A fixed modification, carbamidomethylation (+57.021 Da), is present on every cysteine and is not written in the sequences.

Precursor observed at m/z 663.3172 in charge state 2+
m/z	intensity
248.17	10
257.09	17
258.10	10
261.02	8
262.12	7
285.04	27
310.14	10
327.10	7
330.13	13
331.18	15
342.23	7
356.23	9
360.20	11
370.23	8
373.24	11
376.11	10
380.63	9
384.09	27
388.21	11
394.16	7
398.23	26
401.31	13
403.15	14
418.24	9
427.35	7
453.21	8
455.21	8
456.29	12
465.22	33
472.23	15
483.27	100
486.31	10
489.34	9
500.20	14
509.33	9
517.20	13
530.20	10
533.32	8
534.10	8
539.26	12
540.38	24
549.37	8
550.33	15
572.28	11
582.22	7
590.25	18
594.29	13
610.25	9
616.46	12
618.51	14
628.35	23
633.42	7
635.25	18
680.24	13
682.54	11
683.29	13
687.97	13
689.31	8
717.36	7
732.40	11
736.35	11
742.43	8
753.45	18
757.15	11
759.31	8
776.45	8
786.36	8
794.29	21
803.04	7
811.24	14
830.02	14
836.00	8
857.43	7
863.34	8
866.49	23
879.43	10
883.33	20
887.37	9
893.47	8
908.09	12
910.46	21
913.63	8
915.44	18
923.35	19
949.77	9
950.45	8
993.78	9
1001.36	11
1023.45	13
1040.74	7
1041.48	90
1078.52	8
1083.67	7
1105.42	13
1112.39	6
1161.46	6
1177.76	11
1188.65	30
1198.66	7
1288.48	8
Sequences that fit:
1) HFMNLE[+14.0157]EYTK, 0.85
PTMs: methylation on E6
Error: +5.8 ppm
Matched intensity: 25%
Bonds covered: 8 of 9
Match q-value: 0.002
Neutral mass: 1324.620 Da
Residues the ladder does not order: T9-K10
Assigned peaks: 248.17 (y2), 257.09 (a2), 285.04 (b2), 342.23 (y5²⁺), 388.21 (a3), 398.23 (b3-H2O), 530.20 (b4), 540.38 (y4), 683.29 (y5), 786.36 (b6), 893.47 (y7-NH3), 910.46 (y7), 915.44 (b7), 1023.45 (y8-H2O), 1041.48 (y8), 1078.52 (b8), 1161.46 (b9-H2O), 1188.65 (y9)

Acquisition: organism=Leishmania donovani. Experimental condition: strain: HU3; material: promastigote cells; time: mid-logarithmic growth phase; medium: RPMI with 10% fetal bovine serum and hemin. Peptides were generated by digestion with trypsin. The experiment used LTQ Orbitrap Velos as its mass spectrometer. Fragments were measured at unit resolution, so match them within 0.5 m/z.